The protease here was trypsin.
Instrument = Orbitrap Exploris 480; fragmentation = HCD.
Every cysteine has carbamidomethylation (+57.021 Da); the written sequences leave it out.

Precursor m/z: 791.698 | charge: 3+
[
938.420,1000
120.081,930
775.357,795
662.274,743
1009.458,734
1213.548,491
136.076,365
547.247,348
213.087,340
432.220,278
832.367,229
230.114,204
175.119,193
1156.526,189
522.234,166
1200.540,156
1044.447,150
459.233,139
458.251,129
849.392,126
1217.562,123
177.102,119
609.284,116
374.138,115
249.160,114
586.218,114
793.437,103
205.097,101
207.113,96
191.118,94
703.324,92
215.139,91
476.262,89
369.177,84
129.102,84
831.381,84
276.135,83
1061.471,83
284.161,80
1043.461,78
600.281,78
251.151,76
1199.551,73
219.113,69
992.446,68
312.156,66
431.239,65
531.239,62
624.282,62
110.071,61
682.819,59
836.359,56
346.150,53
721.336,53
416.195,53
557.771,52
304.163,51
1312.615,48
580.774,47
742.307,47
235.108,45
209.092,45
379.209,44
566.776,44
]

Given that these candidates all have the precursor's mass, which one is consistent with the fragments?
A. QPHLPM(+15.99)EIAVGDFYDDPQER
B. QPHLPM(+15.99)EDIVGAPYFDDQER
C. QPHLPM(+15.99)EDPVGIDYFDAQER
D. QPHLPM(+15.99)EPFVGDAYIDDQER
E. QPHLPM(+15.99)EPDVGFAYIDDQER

E
Matched b and y fragment ions: 5 for A, 7 for B, 15 for C, 11 for D and 19 for E.

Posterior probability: 99%
Explained peaks: 175.119 -> y1, 304.163 -> y2, 432.220 -> y3, 547.247 -> y4, 662.274 -> y5, 775.357 -> y6, 938.420 -> y7, 1009.458 -> y8, 1156.526 -> y9, 1213.548 -> y10, 1312.615 -> y11, 476.262 -> b4, 849.392 -> b7, 1061.471 -> b9, 531.239 -> b9++, 580.774 -> b10++, 1217.562 -> b11, 609.284 -> b11++, 682.819 -> b12++, 209.092 -> b2-NH3, 346.150 -> b3-NH3, 458.251 -> b4-H2O, 459.233 -> b4-NH3, 703.324 -> b6-NH3, 831.381 -> b7-H2O, 832.367 -> b7-NH3, 416.195 -> b7-H2O++, 1043.461 -> b9-H2O, 1044.447 -> b9-NH3, 522.234 -> b9-H2O++, 1199.551 -> b11-H2O, 1200.540 -> b11-NH3, 600.281 -> b11-H2O++, 177.102 -> internal GF-CO, 191.118 -> internal FA-CO, 205.097 -> internal GF, 207.113 -> internal AY-CO, 213.087 -> internal PD, 219.113 -> internal FA, 235.108 -> internal AY, 251.151 -> internal HL, 276.135 -> internal GFA, 312.156 -> internal PDV, 369.177 -> internal PDVG, 374.138 -> internal PM(+15.99)E, 586.218 -> internal PM(+15.99)EPD, 721.336 -> internal PHLPM(+15.99)E, 110.071 -> immonium H, 120.081 -> immonium F, 136.076 -> immonium Y